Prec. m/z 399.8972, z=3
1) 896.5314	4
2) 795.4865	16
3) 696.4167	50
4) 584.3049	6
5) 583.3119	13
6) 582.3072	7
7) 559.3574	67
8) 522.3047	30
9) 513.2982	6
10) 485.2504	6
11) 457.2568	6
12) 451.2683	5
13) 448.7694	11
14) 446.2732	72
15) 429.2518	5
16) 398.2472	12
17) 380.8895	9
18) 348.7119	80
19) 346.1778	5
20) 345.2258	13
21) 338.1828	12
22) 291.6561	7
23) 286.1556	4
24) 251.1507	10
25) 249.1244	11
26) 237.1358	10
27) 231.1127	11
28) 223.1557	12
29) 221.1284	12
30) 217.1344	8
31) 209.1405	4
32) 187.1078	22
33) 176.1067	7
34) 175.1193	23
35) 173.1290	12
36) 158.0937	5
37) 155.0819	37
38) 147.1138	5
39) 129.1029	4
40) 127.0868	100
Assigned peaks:
127.0868: a2+
348.7119: y6++
446.2732: y4+
559.3574: y5+
696.4167: y6+
155.0819: b2+
522.3047: y9++
175.1193: y1+
795.4865: y7+
345.2258: y3+
221.1284: internal-FT-CO
338.1828: internal-TVH
223.1557: internal-HI-CO
398.2472: y7++
448.7694: y8++
231.1127: internal-FT-H2O
249.1244: internal-FT
237.1358: internal-VH
251.1507: internal-HI
380.8895: y10+++
582.3072: internal-PFTVH
485.2504: internal-FTVH
513.2982: y9-H2O++
158.0937: y1-NH3+
346.1778: internal-PFT
451.2683: internal-TVHI
896.5314: y8+
209.1405: internal-VH-CO
Assignment: GPFTVHITGLR, firm, 99%
Modifications: none
Monoisotopic mass: 1196.6666 Da
Error: +2.6 ppm
Observed mass: 1196.670 Da
Order not fixed by the main ion series: G9-L10

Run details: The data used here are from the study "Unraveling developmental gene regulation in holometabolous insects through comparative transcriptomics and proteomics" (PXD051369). The analysed material came from Bombyx mori. The sample: material: whole animal; time: pupa, day 3 post-pupation; stage: pupa. Proteins were subjected to digestion with trypsin. The spectra come from Orbitrap Exploris 480, and fragmentation was by HCD.